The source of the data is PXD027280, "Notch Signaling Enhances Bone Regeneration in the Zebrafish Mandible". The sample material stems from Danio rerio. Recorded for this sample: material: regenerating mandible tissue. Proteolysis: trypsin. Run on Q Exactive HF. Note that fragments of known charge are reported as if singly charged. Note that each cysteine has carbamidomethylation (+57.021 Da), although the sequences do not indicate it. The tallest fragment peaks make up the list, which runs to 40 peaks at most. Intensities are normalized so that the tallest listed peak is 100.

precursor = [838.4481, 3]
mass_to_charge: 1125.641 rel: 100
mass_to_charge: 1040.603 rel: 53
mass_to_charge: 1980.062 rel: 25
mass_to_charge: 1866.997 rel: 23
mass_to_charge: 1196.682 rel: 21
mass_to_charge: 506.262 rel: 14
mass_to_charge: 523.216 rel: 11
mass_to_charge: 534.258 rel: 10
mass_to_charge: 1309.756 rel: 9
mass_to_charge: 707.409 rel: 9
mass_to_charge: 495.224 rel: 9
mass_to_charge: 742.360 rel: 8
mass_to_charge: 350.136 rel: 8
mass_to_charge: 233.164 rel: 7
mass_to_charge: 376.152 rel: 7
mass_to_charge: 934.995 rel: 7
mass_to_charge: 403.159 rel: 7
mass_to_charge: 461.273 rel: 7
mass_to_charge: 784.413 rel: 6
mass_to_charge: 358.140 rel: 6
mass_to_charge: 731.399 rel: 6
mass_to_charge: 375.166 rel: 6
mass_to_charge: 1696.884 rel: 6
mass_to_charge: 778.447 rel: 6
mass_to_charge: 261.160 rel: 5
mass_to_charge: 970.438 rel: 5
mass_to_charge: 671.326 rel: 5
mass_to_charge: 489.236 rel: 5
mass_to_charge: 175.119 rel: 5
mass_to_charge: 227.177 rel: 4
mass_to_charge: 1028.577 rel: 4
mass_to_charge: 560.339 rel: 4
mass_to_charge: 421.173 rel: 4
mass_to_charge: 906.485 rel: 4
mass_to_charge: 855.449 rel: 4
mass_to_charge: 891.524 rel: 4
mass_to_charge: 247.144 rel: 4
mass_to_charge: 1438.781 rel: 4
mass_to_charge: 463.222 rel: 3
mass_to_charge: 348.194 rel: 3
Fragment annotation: y5+ 461.27, y6+ +V 560.34, y7+ +F 707.41, y8+ +A 778.45, y9+ +L 891.52, y10+ +H 1028.58, y11+ +P 1125.64, y12+ +A 1196.68, y13+ +L 1309.76, y14+ +E 1438.78, y15++ +E 784.41, y16+ +E 1696.88, y18+ +GL 1867.00, y19+ +I 1980.06, b4+ 421.17, b5+ +I 534.26, b4-H2O+ 403.16, a5+ 506.26, int. II 227.18, int. FI-CO 233.16, int. FV 247.14, int. FI 261.16, int. SFI 348.19, int. N(deam)SF 350.14, int. N(deam)SFI 463.22
Top hit: AN(deam)SFIIGLEEELAPHLAFVGASVK
How sure: 0.95
Other possibilities: n/a
Modified residues: deamidation on N2
Bond coverage: 15 of 23
Protein match: Dolichyl-diphosphooligosaccharide--protein glycosyltransferase subunit 1 (rpn1, Q8AYB9)
Location: 57-80
Stretches of unproven order: A1-F4, G7-L8, G20-K24